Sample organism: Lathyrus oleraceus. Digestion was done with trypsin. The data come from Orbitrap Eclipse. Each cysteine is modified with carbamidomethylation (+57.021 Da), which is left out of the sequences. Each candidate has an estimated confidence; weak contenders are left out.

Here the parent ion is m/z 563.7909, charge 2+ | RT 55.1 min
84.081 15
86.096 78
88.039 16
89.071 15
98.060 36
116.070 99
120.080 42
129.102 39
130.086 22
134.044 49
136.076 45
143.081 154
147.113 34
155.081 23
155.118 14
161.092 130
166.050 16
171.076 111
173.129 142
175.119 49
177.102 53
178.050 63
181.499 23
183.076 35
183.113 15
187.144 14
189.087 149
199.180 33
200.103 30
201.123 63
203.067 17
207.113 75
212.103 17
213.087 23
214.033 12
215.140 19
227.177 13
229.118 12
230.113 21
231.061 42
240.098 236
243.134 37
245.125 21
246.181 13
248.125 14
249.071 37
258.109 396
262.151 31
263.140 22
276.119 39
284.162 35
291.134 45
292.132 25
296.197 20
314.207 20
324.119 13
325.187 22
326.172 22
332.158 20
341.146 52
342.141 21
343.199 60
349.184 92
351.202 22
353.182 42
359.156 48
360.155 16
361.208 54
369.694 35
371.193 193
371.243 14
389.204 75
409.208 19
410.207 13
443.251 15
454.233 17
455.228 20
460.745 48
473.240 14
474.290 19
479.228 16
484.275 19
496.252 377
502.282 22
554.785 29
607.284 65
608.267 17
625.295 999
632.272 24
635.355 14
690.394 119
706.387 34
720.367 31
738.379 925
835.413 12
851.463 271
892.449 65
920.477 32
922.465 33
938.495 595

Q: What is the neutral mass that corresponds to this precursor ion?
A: Subtract 1.00728 from the m/z and multiply the result by 2: 1125.567 Da.

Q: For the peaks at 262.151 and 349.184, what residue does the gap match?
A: The spacing comes out at 87.033. That corresponds to serine (S), residue mass 87.032.

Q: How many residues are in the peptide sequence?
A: Residues: 10.

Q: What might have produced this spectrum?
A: STSLIEFSSR [99%]

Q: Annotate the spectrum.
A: y1 175.12 | y2 262.15 | y3 349.18 | y4 496.25 | y5 625.30 | y6 738.38 | y6(2+) 369.69 | y7 851.46 | y8 938.50 | b2 189.09 | b3 276.12 | b4 389.20 | y2-NH3 245.13 | y3-NH3 332.16 | y4-NH3 479.23 | y5-H2O 607.28 | y5-NH3 608.27 | y6-H2O 720.37 | y8-H2O 920.48 | y8-H2O(2+) 460.75 | b2-H2O 171.08 | b3-H2O 258.11 | b4-H2O 371.19 | b5-H2O 484.28 | a2 161.09 | a3 248.13 | a4 361.21 | prec-H2O(2+) 554.79 | int(SL-CO) 173.13 | int(SL-H2O) 183.11 | int(LI-CO) 199.18 | int(SL) 201.12 | int(IE-CO) 215.14 | int(LI) 227.18 | int(IE) 243.13 | int(SLI-H2O) 296.20 | int(SLI) 314.21 | int(SLIE) 443.25 | imm L/I 86.10 | imm F 120.08

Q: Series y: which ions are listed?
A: y1, y2, y3, y4, y5, y6, y7 and y8.

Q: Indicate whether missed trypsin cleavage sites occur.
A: Zero missed sites.